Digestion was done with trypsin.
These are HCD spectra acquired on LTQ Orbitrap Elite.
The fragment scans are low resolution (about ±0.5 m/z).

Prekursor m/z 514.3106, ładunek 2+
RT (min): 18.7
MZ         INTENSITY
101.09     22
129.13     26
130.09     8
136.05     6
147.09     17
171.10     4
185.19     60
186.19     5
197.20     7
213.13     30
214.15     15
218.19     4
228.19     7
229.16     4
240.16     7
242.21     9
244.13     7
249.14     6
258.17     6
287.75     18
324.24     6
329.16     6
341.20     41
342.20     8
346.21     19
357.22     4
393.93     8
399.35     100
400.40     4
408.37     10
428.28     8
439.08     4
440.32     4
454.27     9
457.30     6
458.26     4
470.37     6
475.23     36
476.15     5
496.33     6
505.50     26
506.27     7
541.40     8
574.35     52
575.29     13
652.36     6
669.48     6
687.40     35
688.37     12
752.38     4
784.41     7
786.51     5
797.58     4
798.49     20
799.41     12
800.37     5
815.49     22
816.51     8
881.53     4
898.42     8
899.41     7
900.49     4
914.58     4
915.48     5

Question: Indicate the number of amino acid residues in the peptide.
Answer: The peptide is 9 residues long.

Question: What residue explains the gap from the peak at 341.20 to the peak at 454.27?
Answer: It works out to 113.07, which fits leucine or isoleucine (L/I) (residue mass 113.08).

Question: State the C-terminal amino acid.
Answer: Q (glutamine).

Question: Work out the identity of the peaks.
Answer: 147.09 = y1, 218.19 = y2, 346.21 = y3, 475.23 = y4, 574.35 = y5, 287.75 = y5^2, 687.40 = y6, 815.49 = y7, 408.37 = y7^2, 914.58 = y8, 213.13 = b2, 341.20 = b3, 454.27 = b4, 881.53 = b8, 129.13 = y1-H2O, 329.16 = y3-NH3, 457.30 = y4-H2O, 669.48 = y6-H2O, 798.49 = y7-NH3, 399.35 = y7-H2O^2, 324.24 = b3-NH3, 185.19 = a2, 505.50 = prec-H2O^2, 476.15 = y4+i, 575.29 = y5+i, 688.37 = y6+i, 799.41 = y7-NH3+i, 816.51 = y7+i

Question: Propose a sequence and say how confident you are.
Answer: LVQIVEKAQ (confident)

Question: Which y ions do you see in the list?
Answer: y1, y2, y3, y4, y5, y6, y7 and y8.